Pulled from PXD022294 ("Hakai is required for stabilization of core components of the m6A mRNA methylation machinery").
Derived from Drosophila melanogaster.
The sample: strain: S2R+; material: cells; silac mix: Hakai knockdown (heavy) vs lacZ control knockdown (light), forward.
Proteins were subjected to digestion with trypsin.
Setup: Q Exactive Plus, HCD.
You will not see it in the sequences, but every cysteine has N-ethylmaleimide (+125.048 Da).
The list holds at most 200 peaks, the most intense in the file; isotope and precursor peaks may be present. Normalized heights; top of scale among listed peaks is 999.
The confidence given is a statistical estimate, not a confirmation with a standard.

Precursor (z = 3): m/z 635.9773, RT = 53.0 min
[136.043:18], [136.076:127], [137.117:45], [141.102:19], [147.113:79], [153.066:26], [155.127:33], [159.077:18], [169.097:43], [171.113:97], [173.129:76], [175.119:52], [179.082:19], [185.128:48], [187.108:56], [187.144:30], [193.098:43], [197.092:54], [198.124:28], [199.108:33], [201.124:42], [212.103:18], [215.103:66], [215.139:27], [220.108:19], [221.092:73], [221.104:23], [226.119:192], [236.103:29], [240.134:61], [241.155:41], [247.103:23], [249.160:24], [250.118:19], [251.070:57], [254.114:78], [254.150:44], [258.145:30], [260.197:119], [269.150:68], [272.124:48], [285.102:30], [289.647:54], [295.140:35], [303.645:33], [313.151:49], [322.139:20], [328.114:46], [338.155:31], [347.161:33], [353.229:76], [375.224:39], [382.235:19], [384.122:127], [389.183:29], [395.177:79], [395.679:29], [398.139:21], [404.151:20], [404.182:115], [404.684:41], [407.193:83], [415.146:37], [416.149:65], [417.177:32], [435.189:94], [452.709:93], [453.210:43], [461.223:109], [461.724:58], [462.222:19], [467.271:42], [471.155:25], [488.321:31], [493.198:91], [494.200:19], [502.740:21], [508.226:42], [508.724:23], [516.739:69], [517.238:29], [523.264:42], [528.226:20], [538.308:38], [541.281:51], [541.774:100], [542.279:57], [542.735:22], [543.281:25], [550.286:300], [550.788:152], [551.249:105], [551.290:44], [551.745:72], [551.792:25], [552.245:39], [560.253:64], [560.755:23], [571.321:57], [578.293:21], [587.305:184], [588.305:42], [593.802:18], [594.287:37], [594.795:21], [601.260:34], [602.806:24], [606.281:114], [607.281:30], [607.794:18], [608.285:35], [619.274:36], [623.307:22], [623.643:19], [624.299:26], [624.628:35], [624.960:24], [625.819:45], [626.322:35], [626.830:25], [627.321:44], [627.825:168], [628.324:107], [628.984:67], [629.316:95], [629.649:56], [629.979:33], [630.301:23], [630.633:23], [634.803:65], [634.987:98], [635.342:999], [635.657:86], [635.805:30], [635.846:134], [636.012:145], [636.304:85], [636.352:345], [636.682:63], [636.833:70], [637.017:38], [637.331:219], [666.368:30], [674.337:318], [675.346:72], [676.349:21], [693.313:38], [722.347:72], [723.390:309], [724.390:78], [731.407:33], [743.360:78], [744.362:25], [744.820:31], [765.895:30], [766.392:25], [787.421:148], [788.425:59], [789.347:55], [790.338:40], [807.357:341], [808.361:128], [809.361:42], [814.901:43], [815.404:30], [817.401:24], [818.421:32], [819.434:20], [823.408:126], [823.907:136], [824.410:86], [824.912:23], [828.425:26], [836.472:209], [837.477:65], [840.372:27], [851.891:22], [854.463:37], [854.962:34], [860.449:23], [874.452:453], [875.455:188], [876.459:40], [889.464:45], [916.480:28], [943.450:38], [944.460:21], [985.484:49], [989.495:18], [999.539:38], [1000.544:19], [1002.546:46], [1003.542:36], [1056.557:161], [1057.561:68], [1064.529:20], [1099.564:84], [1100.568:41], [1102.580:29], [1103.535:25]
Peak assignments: 147.113 -> y1, 173.129 -> int(IS-CO), 185.128 -> int(AI), 198.124 -> int(PQ-CO), 201.124 -> int(IS), 212.103 -> int(NP), 221.104 -> b2-CH4SO, 226.119 -> int(PQ), 247.103 -> b4++, 260.197 -> y2, 285.102 -> b2, 295.140 -> int(PQS-H2O), 303.645 -> b5++, 313.151 -> int(PQS), 328.114 -> int(PDD), 338.155 -> b6-H2O++, 347.161 -> b6++, 375.224 -> y3, 395.177 -> b7-H2O++, 395.679 -> b7-H2O++ iso1, 404.151 -> b3-H2O, 404.182 -> b7++, 404.684 -> b7++ iso1, 415.146 -> int(SPDD), 452.709 -> b8++, 453.210 -> b8++ iso1, 493.198 -> b4, 494.200 -> b4 iso1, 508.226 -> b9-NH3++, 508.724 -> b9-NH3++ iso1, 516.739 -> b9++, 517.238 -> b9++ iso1, 541.281 -> y10-H2O++, 541.774 -> y10-NH3++, 542.279 -> y10-NH3++ iso1, 550.286 -> y10++, 550.788 -> y10++ iso1, 551.249 -> b10-H2O++, 551.290 -> y10++ iso2, 551.745 -> b10-H2O++ iso1, 551.792 -> y10++ iso3, 552.245 -> b10-H2O++ iso2, 560.253 -> b10++, 560.755 -> b10++ iso1, 587.305 -> y5, 588.305 -> y5 iso1, 606.281 -> b5, 607.281 -> b5 iso1, 607.794 -> b11-H2O++, 608.285 -> b11-NH3++, 629.316 -> b6-CH4SO, 630.301 -> prec-NH3+++, 630.633 -> prec-NH3+++ iso1, 674.337 -> y6, 675.346 -> y6 iso1, 676.349 -> y6 iso2, 693.313 -> b6, 743.360 -> b7-CH4SO, 744.362 -> b7-CH4SO iso1, 787.421 -> y7, 788.425 -> y7 iso1, 789.347 -> b7-H2O, 790.338 -> b7-NH3, 807.357 -> b7, 808.361 -> b7 iso1, 809.361 -> b7 iso2, 874.452 -> y8, 875.455 -> y8 iso1, 876.459 -> y8 iso2, 985.484 -> y9-NH3, 1099.564 -> y10, 1100.568 -> y10 iso1
Ranking:
  HM(ox)HAISNPQSISPDDLK, very high, 99%
Theoretical neutral mass: 1904.9051 Da; Explained intensity: 41%; Bonds covered: 13 of 16; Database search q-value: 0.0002; Taxon: Drosophila melanogaster